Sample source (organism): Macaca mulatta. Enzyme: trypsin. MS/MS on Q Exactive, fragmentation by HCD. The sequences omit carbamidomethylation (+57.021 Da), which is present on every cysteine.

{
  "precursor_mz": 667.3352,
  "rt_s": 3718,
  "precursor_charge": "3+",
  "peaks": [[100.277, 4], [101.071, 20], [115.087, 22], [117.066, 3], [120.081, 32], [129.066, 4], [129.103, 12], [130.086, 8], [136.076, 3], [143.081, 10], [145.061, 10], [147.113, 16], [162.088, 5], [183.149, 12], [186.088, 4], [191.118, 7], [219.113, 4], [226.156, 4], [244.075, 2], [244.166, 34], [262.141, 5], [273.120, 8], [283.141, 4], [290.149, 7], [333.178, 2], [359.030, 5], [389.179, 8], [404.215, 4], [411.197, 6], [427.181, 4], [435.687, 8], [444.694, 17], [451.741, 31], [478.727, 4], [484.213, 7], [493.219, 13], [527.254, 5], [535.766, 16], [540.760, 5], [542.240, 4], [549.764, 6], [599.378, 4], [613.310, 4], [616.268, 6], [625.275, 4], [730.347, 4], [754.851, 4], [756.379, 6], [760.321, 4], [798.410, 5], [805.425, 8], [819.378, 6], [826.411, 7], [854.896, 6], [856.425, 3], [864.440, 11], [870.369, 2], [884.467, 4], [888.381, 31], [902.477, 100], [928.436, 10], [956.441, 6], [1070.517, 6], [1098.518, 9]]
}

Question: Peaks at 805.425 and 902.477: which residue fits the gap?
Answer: That is a gap of 97.052, so it matches proline (P) (residue mass 97.053).

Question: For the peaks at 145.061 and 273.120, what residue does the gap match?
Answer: Measured gap 128.059 versus residue mass 128.059: a match to glutamine (Q).

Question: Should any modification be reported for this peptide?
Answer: No modification to report.

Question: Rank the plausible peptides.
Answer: {"SGQSEDRQPLPGQQMTLK": "firm, 99%"}

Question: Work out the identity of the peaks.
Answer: y1 at 147.113 | y7 at 805.425 | y8 at 902.477 | y8^2 at 451.741 | y15^2 at 864.440 | b2 at 145.061 | b3 at 273.120 | b7 at 760.321 | b8 at 888.381 | b8^2 at 444.694 | b9^2 at 493.219 | b10 at 1098.518 | b10^2 at 549.764 | b14^2 at 754.851 | y1-H2O at 129.103 | y1-NH3 at 130.086 | y8-H2O at 884.467 | b8-H2O at 870.369 | b8-H2O^2 at 435.687 | b9-H2O^2 at 484.213 | b10-H2O^2 at 540.760 | a2 at 117.066 | a10 at 1070.517 | GQ internal at 186.088 | PGQ internal at 283.141 | PGQQ internal at 411.197 | PGQQM internal at 542.240 | imm. Q at 101.071

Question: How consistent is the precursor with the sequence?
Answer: Referenced to the computed m/z of 667.3337, the error is +2.2 ppm.

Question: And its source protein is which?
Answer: Complement C3 (C3, H9EXI6), residues 567 to 584; it is shared, with other genes numbering 1.

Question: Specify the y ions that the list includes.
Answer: y1, y7, y8 and y15.

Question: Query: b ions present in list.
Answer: b2, b3, b7, b8, b9, b10 and b14.